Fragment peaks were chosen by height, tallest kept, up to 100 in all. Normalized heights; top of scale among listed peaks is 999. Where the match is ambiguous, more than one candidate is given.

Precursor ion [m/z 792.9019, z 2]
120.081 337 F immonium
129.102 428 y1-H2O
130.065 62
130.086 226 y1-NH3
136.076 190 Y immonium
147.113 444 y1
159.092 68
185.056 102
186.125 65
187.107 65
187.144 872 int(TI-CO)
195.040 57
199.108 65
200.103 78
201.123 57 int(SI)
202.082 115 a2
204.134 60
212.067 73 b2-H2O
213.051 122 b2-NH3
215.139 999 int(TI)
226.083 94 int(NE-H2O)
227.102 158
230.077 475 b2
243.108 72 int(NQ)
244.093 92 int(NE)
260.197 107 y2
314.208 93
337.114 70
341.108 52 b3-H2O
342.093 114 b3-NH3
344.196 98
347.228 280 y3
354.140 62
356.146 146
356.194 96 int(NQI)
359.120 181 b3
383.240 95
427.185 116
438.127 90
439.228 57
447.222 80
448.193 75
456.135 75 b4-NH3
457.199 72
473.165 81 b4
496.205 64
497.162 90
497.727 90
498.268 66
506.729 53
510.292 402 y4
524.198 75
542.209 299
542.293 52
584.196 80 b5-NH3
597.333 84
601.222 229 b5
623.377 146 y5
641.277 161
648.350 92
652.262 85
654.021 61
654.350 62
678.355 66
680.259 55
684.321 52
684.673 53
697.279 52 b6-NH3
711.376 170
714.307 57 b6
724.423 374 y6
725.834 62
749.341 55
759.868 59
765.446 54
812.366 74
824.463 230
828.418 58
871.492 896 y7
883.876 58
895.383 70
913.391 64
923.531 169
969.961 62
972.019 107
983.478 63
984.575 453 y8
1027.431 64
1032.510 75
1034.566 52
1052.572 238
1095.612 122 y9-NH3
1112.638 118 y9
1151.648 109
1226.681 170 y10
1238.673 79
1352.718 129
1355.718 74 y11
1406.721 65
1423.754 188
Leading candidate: DNENQIFTIYSIK (prob. 99%)
Modified residues: none | Theoretical neutral mass: 1583.7831 Da | Mass error: +3.9 ppm | Cleavages seen: 11 of 12 | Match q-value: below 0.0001

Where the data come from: Protein digestion was performed with trypsin. Fragmentation by HCD; spectra measured on Orbitrap Exploris 480.